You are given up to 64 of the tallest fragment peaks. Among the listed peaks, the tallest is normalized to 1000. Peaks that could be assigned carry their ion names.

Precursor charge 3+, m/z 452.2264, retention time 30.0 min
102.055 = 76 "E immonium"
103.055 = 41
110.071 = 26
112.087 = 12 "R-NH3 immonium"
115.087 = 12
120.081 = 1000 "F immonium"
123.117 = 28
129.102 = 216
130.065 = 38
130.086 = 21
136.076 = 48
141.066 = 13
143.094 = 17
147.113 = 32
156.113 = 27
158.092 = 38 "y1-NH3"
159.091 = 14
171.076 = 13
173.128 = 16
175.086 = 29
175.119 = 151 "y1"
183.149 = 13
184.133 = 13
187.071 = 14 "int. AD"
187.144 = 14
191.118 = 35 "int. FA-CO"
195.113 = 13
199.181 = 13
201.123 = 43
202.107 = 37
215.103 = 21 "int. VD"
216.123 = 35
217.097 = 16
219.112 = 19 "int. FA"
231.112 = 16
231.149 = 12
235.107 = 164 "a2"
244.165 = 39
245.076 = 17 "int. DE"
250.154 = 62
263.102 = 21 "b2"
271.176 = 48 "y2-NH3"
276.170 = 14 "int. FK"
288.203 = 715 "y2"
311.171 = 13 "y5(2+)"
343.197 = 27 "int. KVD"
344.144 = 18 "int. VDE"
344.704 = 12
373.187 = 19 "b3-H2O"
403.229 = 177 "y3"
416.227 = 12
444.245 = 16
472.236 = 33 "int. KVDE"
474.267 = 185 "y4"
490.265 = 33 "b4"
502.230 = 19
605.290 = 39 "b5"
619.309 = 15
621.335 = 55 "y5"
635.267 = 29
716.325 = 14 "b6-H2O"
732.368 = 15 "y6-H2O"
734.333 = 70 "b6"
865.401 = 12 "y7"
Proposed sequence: DFKVDEFADIR (prob. 0.99)
Error: +0.7 ppm
Share of listed intensity explained: 75%
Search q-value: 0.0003
Order taken from the database: D1-F2, K3-V4

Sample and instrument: Proteins were proteolysed with trypsin. Mass spectrometer: Q Exactive. Fragmentation method: HCD.